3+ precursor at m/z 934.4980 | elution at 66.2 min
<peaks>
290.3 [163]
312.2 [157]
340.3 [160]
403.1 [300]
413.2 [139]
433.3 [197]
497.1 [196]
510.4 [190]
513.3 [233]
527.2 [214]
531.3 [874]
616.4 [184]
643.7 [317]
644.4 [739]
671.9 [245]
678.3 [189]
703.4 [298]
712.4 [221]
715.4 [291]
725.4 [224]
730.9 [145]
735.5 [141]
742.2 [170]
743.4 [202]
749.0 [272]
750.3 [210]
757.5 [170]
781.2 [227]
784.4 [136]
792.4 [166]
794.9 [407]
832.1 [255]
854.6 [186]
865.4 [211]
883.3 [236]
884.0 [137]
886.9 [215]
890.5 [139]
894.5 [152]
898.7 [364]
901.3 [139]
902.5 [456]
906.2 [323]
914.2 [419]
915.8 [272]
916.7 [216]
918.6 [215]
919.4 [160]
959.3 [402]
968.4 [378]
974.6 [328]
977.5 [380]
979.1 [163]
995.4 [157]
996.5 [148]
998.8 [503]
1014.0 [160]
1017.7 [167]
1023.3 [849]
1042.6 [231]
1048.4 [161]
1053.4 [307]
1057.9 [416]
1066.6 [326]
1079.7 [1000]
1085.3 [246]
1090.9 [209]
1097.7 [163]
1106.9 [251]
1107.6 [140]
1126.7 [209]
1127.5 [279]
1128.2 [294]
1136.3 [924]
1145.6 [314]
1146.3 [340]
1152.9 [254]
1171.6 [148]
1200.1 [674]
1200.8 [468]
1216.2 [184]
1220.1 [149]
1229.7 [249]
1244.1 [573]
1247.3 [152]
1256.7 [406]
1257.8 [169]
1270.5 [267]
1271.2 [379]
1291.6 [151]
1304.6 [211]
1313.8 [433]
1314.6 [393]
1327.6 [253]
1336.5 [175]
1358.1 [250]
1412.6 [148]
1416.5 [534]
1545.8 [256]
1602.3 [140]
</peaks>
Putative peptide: TTLPEFDKEELLQC[Carbamidomethyl]VLQLIQLDR
How sure: secure, 99%
PTMs: carbamidomethylation on C14 | Molecular formula: C124H205N31O40S | Theoretical neutral mass: 2800.4681 Da | Mass error: +1.5 ppm | Intensity explained: 32% | Backbone bonds with an ion: 11 of 22 | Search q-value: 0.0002 | Measured neutral mass: 2800.472 Da
Annotation: 1079.7: b18^2; 1136.3: b19^2; 531.3: y4; 1023.3: b17^2; 644.4: y5; 1200.1: b20^2; 1244.1: y20^2; 998.8: y8; 902.5: b15^2; 1256.7: b21^2; 959.3: b16^2; 403.1: y3; 513.3: y4-18; 750.3: y12^2; 757.5: y6; 1097.7: y9; 290.3: y2; 1014.0: b17-18^2; 413.2: b4

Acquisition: The specimen is from Rattus norvegicus. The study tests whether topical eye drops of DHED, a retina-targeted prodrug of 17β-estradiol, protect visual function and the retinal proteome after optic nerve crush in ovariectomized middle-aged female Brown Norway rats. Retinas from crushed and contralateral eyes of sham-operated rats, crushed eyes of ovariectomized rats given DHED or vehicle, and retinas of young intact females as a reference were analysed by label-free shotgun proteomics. Sample details: strain: Brown Norway; material: retina. Digest: trypsin. The mass spectrometer was LTQ Orbitrap Velos. Fragment masses are of low resolution, good to about 0.5 m/z.